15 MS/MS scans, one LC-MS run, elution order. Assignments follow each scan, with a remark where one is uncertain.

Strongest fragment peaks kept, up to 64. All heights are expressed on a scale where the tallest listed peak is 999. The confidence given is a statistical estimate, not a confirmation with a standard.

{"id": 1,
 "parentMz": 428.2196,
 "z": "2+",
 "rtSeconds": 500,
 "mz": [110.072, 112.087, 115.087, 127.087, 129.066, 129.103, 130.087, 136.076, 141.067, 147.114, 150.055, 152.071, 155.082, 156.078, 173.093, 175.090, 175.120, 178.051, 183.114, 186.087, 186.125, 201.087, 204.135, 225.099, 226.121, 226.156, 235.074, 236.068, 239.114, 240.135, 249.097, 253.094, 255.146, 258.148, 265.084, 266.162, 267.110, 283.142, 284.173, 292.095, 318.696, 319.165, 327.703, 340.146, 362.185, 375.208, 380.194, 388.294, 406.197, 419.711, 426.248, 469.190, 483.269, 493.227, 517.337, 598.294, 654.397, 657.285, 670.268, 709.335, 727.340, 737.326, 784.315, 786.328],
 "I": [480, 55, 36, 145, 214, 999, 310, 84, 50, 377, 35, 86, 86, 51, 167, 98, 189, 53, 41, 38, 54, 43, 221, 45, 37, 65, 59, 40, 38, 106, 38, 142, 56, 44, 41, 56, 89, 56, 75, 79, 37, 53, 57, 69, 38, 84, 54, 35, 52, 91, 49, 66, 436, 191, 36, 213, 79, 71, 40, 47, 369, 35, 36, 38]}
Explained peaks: 483.269 [y(5)]; 727.340 [y(7)]; 598.294 [y(6)]; 175.120 [y(1)]; 240.135 [b(2)-H2O]; 419.711 [parent-NH3++]; 255.146 [y(2)-NH3]; 112.087 [imm R-NH3]; 426.248 [y(4)]; 709.335 [y(7)-H2O]; 258.148 [b(2)]
Assignment: KEDGPGPR, 0.90
Precursor error: +0.0 ppm | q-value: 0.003

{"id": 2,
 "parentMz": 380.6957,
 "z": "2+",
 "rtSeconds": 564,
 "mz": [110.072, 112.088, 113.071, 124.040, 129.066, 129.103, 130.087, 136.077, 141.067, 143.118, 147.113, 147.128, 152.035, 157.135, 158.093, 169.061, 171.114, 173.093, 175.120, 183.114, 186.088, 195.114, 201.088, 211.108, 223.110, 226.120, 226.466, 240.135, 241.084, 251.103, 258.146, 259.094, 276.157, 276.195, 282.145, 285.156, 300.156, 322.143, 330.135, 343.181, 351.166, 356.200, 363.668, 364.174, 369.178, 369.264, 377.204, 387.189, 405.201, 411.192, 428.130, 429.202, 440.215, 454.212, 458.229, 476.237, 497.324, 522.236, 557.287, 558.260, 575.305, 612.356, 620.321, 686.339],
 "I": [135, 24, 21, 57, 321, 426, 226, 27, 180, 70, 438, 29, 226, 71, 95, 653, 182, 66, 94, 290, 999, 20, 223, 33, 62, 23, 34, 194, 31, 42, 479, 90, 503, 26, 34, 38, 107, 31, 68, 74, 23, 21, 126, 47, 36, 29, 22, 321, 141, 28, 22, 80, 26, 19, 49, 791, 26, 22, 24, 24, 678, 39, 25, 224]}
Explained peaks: 186.088 [b(2)]; 476.237 [y(4)]; 575.305 [y(5)]; 169.061 [b(2)-NH3]; 276.157 [y(2)]; 258.146 [y(2)-H2O]; 147.113 [y(1)]; 129.103 [y(1)-H2O]; 387.189 [y(3)-H2O]; 130.087 [y(1)-NH3]; 686.339 [y(6)-NH3]; 201.088 [int AE]; 171.114 [int VA]; 405.201 [y(3)]; 300.156 [int VAE]; 158.093 [a(2)]; 259.094 [int EE]; 429.202 [int VAEE]; 343.181 [y(6)-H2O++]; 143.118 [int VA-CO]; 173.093 [int AE-CO]; 458.229 [y(4)-H2O]; 285.156 [b(3)]; 282.145 [int VAE-H2O]; 241.084 [int EE-H2O]
Assignment: GQVAEEK, 0.85
Precursor error: +0.7 ppm | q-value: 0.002

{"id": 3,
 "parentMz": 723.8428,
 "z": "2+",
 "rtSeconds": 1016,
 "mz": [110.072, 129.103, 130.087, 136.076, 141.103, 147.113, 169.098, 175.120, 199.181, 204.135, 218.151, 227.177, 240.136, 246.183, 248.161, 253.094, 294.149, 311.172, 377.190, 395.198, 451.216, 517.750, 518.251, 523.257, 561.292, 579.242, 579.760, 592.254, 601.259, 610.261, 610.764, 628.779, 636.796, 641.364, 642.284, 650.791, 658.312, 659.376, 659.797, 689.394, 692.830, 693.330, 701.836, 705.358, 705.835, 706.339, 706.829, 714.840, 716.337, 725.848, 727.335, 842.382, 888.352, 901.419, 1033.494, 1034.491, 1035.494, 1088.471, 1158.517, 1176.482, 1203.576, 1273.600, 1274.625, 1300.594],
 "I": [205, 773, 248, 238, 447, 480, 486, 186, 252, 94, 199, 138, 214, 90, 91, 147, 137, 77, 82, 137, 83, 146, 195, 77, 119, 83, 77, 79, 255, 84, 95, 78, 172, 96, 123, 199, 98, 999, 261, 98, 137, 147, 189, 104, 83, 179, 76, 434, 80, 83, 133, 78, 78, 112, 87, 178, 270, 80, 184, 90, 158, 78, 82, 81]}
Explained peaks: none made
Assignment: no confident match

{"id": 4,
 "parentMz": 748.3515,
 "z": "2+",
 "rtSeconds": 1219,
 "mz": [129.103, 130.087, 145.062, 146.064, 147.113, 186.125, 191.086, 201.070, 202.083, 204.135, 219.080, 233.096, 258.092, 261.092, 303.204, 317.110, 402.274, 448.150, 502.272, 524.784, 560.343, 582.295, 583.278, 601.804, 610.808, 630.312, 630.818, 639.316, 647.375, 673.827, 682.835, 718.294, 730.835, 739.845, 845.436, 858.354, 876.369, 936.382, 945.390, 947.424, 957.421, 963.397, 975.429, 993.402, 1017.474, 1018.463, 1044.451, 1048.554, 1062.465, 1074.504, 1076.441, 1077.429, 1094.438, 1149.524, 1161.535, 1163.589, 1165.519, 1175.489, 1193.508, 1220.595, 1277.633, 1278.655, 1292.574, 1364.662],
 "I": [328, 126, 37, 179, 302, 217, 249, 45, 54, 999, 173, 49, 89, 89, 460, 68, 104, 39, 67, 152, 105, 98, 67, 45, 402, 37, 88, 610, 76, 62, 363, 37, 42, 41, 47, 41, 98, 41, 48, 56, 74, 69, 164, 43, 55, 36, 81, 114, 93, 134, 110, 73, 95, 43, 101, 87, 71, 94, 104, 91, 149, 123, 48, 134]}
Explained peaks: none made
Assignment: no reliable match

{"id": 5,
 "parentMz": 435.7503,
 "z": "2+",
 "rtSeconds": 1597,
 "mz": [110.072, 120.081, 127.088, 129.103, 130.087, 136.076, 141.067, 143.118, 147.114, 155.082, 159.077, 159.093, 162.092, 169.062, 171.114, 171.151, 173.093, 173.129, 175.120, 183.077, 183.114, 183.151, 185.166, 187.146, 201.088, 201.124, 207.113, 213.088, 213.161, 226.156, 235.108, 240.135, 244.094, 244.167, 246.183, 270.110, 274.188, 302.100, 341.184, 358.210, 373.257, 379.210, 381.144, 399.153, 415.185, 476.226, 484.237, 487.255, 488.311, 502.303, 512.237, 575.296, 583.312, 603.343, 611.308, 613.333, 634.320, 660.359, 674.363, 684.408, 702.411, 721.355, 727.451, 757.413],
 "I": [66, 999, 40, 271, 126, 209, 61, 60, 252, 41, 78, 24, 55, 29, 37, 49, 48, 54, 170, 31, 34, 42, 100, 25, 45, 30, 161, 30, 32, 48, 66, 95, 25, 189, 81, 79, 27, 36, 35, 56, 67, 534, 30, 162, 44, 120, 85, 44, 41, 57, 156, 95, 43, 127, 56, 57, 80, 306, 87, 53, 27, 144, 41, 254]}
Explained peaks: 379.210 [y(7)++]; 660.359 [y(6)]; 129.103 [y(1)-H2O]; 757.413 [y(7)]; 147.114 [y(1)]; 399.153 [int PGDE]; 512.237 [b(5)]; 603.343 [y(5)]; 130.087 [y(1)-NH3]; 246.183 [y(2)]; 270.110 [int PGD]; 611.308 [int PGDEIV]; 415.185 [int GDEI]; 183.151 [a(2)]; 488.311 [y(4)]; 302.100 [int GDE]
Assignment: IPGDEIVK, 0.98
Precursor error: +0.2 ppm | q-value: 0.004

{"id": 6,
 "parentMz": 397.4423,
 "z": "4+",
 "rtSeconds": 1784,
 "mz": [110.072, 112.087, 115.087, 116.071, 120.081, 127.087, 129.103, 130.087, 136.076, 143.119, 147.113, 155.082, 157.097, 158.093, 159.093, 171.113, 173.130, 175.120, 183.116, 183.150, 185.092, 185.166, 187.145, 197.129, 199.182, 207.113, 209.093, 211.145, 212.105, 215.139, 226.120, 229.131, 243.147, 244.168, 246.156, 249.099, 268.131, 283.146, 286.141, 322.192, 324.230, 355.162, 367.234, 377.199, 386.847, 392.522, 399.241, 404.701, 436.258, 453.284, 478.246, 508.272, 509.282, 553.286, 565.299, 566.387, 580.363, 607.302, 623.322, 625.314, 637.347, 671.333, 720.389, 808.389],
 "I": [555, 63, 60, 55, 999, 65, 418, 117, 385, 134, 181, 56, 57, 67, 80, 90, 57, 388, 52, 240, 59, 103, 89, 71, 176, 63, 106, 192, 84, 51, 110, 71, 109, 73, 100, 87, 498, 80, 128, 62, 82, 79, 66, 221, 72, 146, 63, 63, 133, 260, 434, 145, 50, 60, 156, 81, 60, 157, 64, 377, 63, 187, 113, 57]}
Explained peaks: 120.081 [imm F]; 110.072 [imm H]; 175.120 [y(1)]; 136.076 [imm Y]; 671.333 [y(4)]; 508.272 [y(3)]; 159.093 [imm W]; 158.093 [y(1)-NH3]; 112.087 [imm R-NH3]; 404.701 [y(5)++]; 322.192 [y(2)]; 553.286 [y(8)++]; 808.389 [y(5)]
Assignment: SQHEPSLHYWFR, 0.90
Precursor error: -1.6 ppm | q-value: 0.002

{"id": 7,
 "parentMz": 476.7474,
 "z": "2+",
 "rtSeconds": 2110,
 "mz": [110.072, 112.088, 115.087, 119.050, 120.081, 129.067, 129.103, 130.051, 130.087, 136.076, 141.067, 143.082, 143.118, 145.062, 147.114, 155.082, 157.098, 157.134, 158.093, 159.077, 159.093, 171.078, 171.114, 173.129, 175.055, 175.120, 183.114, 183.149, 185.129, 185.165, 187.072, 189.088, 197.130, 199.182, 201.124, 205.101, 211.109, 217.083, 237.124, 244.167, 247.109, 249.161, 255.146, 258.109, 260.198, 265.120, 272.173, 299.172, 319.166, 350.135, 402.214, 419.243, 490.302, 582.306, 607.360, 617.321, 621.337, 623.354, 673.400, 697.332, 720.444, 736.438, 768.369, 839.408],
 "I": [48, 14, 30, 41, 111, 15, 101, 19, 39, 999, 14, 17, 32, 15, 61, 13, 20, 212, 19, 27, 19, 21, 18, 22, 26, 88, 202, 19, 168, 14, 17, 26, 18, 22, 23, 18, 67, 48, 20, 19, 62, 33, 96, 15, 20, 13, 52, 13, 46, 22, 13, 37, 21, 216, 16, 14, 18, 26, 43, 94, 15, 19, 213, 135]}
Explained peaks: 136.076 [imm Y]; 582.306 [y(4)]; 768.369 [y(6)]; 157.134 [a(2)]; 185.129 [b(2)]; 839.408 [y(7)]; 120.081 [imm F]; 255.146 [y(2)-NH3]; 697.332 [y(5)]; 175.120 [y(1)]; 272.173 [y(2)]; 419.243 [y(3)]; 115.087 [int AA-CO]; 159.077 [int AD-CO]; 350.135 [int ADY]; 158.093 [y(1)-NH3]; 187.072 [int AD]; 143.082 [int AA]; 258.109 [int AAD]; 112.088 [imm R-NH3]; 402.214 [y(3)-NH3]
Assignment: LAADYFPR, 0.99
Precursor error: -1.2 ppm | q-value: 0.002

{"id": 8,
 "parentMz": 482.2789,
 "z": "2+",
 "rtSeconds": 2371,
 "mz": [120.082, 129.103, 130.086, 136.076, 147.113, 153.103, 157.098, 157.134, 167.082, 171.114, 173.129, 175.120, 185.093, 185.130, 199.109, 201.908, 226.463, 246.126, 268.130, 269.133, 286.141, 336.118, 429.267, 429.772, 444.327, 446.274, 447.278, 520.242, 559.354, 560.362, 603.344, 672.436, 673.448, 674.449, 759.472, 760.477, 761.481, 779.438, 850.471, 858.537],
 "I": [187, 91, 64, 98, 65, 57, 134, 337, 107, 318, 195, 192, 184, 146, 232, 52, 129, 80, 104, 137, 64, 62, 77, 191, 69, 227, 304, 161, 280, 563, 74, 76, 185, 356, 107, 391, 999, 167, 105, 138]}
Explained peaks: 157.134 [a(2)]; 559.354 [y(5)]; 779.438 [y(7)]; 520.242 [b(5)]; 185.130 [b(2)]; 850.471 [y(8)]; 136.076 [imm Y]; 129.103 [y(1)-H2O]; 444.327 [y(4)]; 147.113 [y(1)]; 130.086 [y(1)-NH3]
Assignment: LAGYDLAIK, 0.85
Precursor error: -0.5 ppm | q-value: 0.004

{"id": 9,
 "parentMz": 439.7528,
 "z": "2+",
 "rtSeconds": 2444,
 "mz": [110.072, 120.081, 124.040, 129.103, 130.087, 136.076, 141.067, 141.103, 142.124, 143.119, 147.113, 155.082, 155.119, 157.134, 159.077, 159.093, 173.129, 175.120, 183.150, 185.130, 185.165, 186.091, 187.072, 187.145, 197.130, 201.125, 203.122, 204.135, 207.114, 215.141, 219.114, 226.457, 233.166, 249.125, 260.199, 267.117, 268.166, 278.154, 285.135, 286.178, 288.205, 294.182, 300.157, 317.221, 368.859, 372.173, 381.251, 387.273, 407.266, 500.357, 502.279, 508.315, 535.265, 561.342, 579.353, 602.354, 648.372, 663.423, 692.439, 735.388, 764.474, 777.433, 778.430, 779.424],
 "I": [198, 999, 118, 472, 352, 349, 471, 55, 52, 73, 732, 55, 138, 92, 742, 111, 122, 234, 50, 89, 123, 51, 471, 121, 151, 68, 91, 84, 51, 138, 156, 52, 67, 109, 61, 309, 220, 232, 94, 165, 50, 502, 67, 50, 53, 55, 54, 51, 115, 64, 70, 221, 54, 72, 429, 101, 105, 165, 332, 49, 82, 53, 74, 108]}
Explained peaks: 120.081 [imm F]; 159.077 [a(2)]; 147.113 [y(1)]; 294.182 [y(2)]; 129.103 [y(1)-H2O]; 187.072 [b(2)]; 579.353 [y(5)]; 130.087 [y(1)-NH3]; 692.439 [y(6)]; 508.315 [y(4)]; 268.166 [int LAT-H2O]; 286.178 [int LAT]; 197.130 [int TL-H2O]; 215.141 [int TL]; 187.145 [int TL-CO]; 407.266 [y(3)]; 157.134 [int LA-CO]; 185.130 [int LA]; 561.342 [y(5)-H2O]; 300.157 [b(3)]
Assignment: GELATLFK, 0.95
Precursor error: +0.1 ppm | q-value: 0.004

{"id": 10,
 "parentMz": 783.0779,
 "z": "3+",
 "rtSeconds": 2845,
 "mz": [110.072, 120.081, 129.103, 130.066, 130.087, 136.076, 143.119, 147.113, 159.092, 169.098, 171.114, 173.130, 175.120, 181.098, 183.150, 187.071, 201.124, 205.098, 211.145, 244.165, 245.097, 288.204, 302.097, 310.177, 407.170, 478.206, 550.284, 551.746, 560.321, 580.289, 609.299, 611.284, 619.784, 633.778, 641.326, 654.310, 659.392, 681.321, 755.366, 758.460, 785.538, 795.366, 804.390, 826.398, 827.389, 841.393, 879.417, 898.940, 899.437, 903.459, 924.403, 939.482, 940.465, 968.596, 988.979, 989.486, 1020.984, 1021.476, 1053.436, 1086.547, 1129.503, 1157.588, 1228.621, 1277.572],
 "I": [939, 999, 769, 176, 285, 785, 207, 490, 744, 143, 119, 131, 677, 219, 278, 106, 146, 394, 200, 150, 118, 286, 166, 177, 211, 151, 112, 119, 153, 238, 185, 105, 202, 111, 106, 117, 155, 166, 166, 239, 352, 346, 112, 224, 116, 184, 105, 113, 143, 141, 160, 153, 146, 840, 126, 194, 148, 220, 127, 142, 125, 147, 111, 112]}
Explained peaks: 120.081 [imm F]; 110.072 [imm H]; 968.596 [y(9)]; 175.120 [y(1)]; 288.204 [y(2)]; 302.097 [b(3)]; 681.321 [b(13)-H2O++]; 560.321 [y(5)]; 1129.503 [b(11)]; 633.778 [b(12)++]; 187.071 [b(2)]
Assignment: ADDISGFHANTHIPVVIGSQLR, 0.75
Likely co-fragmented peptide: FGVPM[+15.9949]GYGGPHAAFLATSQEYK, 3+, precursor 782.04. Ions: 147.113 [y(1)]; 205.098 [b(2)]; 310.177 [y(2)]; 654.310 [y(5)]; 826.398 [y(7)]; 939.482 [y(8)]; 1086.547 [y(9)]; 1157.588 [y(10)]; 1228.621 [y(11)]

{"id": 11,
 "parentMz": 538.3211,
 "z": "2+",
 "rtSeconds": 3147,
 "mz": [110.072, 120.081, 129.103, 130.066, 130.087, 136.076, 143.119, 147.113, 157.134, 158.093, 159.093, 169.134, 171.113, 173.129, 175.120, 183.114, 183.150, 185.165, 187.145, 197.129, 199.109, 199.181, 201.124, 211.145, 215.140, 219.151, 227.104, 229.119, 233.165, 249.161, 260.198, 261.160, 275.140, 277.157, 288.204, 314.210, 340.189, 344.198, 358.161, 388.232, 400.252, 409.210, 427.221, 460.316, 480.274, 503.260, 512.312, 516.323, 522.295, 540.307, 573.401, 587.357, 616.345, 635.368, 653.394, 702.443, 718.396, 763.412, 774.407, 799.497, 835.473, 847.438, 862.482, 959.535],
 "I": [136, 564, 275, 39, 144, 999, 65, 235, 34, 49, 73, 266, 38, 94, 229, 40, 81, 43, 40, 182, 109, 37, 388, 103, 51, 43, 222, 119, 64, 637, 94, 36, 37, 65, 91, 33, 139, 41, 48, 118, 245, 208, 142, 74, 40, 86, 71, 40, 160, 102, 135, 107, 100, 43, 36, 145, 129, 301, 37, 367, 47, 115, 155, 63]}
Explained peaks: 136.076 [imm Y]; 249.161 [a(2)]; 799.497 [y(7)]; 129.103 [y(1)-H2O]; 400.252 [y(7)++]; 147.113 [y(1)]; 702.443 [y(6)]; 130.087 [y(1)-NH3]; 427.221 [int PELS]; 340.189 [int IPE]; 573.401 [y(5)]; 540.307 [int PELSI]; 260.198 [y(2)]; 460.316 [y(4)]; 277.157 [b(2)]; 653.394 [int PELSII]; 314.210 [int LSI]
Assignment: YIPELSIIK, 0.90
Precursor error: -4.5 ppm | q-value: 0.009

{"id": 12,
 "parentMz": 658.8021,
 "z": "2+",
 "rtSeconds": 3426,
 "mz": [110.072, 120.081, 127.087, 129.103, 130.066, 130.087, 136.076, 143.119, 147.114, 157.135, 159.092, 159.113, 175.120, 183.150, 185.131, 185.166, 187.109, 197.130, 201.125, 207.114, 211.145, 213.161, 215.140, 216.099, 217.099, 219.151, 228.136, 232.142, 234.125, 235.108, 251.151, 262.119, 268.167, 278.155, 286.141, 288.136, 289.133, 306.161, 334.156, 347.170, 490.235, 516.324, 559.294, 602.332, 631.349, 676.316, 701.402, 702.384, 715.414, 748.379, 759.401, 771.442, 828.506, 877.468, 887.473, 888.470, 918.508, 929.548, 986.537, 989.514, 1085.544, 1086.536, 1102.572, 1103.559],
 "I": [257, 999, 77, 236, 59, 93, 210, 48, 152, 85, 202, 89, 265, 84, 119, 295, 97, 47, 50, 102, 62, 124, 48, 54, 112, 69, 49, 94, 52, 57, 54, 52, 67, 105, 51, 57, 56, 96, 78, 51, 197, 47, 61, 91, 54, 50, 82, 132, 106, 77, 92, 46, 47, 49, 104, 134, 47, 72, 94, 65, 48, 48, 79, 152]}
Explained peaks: 120.081 [imm F]; 129.103 [y(1)-H2O]; 159.092 [imm W]; 490.235 [y(4)]; 147.114 [y(1)]; 217.099 [b(2)-H2O]; 278.155 [y(2)]; 207.114 [a(2)]; 130.087 [y(1)-NH3]; 235.108 [b(2)]; 288.136 [b(3)-H2O]; 676.316 [y(5)]
Assignment: FSASTFWPDMK, 0.90
Precursor error: -0.8 ppm | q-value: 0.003

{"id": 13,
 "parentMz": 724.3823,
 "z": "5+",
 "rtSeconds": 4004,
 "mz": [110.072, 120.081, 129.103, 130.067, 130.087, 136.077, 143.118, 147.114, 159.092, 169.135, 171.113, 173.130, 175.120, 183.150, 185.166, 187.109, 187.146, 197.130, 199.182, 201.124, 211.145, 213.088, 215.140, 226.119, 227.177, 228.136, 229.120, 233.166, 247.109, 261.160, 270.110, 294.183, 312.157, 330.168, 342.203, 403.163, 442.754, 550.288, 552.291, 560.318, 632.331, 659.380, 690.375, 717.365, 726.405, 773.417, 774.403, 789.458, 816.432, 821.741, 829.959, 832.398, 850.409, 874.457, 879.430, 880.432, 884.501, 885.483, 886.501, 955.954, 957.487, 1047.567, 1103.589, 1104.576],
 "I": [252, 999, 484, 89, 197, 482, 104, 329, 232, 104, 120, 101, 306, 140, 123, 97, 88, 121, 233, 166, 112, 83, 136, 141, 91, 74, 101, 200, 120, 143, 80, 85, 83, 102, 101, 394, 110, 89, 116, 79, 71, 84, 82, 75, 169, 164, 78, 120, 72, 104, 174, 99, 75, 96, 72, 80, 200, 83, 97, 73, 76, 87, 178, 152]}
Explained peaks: 120.081 [imm F]; 175.120 [y(1)]; 110.072 [imm H]; 884.501 [y(8)]; 215.140 [a(2)]; 442.754 [y(8)++]; 294.183 [int PVP]; 659.380 [y(6)]; 560.318 [y(5)]; 717.365 [b(14)++]; 955.954 [b(18)++]
Assignment: LEGHFGSLADVHGLFDTNAKPIAFPVPQVISANR, 0.60 or ITDPTVQSDMKLWPFKVITGPDDKPMIGVNFK, 0.15
More than one sequence is compatible with the scan.

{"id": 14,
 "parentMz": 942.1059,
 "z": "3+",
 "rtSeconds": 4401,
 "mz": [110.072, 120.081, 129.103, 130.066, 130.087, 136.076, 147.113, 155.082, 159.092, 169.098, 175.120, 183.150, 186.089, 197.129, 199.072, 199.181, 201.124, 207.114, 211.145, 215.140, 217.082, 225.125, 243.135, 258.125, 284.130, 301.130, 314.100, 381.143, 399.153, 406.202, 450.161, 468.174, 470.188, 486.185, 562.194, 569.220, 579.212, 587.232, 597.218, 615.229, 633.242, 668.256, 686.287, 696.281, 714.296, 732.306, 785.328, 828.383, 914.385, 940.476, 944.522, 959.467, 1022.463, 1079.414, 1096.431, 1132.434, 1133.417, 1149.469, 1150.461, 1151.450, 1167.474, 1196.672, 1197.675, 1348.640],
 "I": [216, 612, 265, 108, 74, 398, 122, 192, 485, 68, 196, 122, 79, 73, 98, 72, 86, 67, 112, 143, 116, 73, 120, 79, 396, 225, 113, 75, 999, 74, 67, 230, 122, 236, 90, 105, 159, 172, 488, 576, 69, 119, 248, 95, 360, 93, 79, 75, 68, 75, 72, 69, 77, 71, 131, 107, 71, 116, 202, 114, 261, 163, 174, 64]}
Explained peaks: 120.081 [imm F]; 136.076 [imm Y]; 110.072 [imm H]; 175.120 [y(1)]; 1022.463 [b(8)]; 207.114 [a(2)]; 1348.640 [b(11)]
Assignment: FSQMFHLMPTQQGSFYVMNDIFR, 0.30 or ANMDEWANFRSLAGTDGWSARGGQAR, 0.15
More than one sequence is compatible with the scan.

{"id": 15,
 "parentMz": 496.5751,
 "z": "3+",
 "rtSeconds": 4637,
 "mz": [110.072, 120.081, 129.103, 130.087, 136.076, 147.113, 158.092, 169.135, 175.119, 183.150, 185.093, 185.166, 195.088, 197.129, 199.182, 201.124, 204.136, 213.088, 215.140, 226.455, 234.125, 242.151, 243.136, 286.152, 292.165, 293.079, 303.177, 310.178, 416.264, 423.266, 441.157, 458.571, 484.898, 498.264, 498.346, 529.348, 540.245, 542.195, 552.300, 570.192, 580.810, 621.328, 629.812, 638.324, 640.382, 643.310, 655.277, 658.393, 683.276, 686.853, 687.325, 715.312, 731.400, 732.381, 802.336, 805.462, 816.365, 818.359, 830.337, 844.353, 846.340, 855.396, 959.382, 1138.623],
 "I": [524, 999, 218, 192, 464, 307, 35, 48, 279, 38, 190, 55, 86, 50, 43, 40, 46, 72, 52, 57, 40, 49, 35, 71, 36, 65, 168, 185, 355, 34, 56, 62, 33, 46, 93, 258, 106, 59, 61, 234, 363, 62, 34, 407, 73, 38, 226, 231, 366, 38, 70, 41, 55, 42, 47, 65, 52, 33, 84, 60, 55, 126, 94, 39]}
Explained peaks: none made
Assignment: no confident match

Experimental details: Peptides were produced with trypsin as the protease. The spectra were recorded with HCD fragmentation.